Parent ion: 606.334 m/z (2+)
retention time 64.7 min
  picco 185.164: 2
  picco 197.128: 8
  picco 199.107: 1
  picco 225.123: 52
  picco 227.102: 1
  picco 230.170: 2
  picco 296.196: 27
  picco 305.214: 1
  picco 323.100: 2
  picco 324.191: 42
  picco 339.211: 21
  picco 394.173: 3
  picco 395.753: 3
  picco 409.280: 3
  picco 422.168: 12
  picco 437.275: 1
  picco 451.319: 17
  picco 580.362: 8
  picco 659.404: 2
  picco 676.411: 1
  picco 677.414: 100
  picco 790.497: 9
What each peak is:
451.32 y1
580.36 y2
677.41 y3
790.50 y4
395.75 y4(2+)
323.10 b2
422.17 b3
659.40 y3-H2O
225.12 b2-H3PO4
324.19 b3-H3PO4
437.28 b4-H3PO4
394.17 a3
199.11 int. PE-CO
227.10 int. PE
305.21 tag ion
Proposed peptide: (ac)-S(ph)LVIPEK(tmtpro) (confident)
PTMs: acetylation on the N-terminus, phosphorylation on S1 and a TMTpro tag on K7
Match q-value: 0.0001
Protein match: Small ribosomal subunit protein uS13 (RPS18, P62269)

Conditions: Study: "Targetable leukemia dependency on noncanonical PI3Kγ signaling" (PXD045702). organism=Homo sapiens. Conditions of this sample: extract: phosphopeptide enrichment (Fe-NTA). Digest: trypsin. Instrument: Orbitrap Fusion Lumos; fragmentation: HCD.